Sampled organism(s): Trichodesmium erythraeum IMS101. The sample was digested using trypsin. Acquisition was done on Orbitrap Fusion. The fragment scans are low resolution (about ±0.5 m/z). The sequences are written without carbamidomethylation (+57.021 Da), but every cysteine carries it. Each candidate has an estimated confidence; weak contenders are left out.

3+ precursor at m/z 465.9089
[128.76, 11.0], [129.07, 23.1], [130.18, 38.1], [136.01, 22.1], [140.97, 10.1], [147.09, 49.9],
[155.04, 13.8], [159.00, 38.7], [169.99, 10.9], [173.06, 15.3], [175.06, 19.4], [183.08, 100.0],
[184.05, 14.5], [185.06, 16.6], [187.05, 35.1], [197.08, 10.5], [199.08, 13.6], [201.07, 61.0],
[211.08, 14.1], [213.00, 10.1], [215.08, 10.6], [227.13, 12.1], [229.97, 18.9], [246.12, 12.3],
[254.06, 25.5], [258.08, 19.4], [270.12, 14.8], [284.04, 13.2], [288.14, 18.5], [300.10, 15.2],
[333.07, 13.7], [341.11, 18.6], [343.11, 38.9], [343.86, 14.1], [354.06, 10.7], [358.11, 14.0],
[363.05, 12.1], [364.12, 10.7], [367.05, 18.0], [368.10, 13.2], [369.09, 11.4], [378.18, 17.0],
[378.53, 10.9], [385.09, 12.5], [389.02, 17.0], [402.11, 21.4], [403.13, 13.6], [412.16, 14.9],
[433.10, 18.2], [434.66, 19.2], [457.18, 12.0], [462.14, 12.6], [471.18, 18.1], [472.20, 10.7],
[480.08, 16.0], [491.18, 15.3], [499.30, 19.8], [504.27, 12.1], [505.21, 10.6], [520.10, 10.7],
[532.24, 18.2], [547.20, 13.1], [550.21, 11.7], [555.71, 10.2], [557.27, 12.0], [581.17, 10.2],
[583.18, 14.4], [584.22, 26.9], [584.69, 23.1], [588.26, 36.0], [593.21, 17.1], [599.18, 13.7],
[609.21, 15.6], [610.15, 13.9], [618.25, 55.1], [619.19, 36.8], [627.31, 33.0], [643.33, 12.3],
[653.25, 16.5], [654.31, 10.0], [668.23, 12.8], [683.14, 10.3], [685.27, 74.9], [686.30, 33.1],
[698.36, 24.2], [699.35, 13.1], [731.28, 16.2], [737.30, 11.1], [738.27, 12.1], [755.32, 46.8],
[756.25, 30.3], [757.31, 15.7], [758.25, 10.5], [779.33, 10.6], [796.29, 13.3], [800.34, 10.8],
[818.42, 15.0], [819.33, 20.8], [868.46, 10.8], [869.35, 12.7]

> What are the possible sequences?
EVGELLHNDLEK (0.99)

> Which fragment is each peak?
201.07: a2, 618.25: y5, 147.09: y1, 755.32: y6, 584.22: y10^2, 258.08: a3 or y2-H2O, 434.66: y7^2, 378.18: y6^2, 504.27: y4 or b9^2, 868.46: y7, 555.71: y9^2

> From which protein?
4-diphosphocytidyl-2-C-methyl-D-erythritol kinase (ispE, Q10VR1), residues 228 to 239.